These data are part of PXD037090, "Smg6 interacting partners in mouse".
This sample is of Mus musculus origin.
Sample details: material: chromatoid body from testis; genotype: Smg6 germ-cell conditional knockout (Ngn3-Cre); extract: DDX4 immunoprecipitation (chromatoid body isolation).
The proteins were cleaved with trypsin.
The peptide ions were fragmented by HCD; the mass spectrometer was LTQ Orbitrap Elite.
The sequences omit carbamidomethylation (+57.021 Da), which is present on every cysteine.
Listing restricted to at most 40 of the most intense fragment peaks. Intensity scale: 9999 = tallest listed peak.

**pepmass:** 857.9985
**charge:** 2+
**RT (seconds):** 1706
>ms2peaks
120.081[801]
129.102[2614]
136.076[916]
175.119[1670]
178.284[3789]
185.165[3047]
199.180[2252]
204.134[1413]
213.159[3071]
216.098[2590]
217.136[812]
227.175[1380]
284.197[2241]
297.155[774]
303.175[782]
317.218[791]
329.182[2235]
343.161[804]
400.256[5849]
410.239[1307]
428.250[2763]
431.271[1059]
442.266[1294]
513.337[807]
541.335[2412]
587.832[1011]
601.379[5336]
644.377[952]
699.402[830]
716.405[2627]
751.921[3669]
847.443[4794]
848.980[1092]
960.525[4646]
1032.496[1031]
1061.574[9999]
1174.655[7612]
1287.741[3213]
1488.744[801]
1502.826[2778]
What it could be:
  IVSQLLTLMDGLKQR: 0.99
Elemental formula: C75H135N21O22S
Theoretical neutral mass: 1713.9811 Da
Mass error: +0.8 ppm
Bonds covered: 11 of 14
Taxon: Mus musculus
Residues the ladder does not order: I1-V2, S3-Q4, G11-L12
Ions assigned:
175.119 y1
185.165 a2
199.180 internal LL-CO
213.159 b2
216.098 internal SQ
227.175 internal LL
303.175 y2
329.182 internal SQL
400.256 a4
410.239 b4-H2O
428.250 b4
431.271 y3
442.266 internal SQLL
513.337 a5
541.335 b5
587.832 y10 2+
601.379 y5
644.377 y11 2+
699.402 y12-H2O 2+
716.405 y6
751.921 y13 2+
847.443 y7
848.980 p-H2O 2+
960.525 y8
1061.574 y9
1174.655 y10
1287.741 y11
1502.826 y13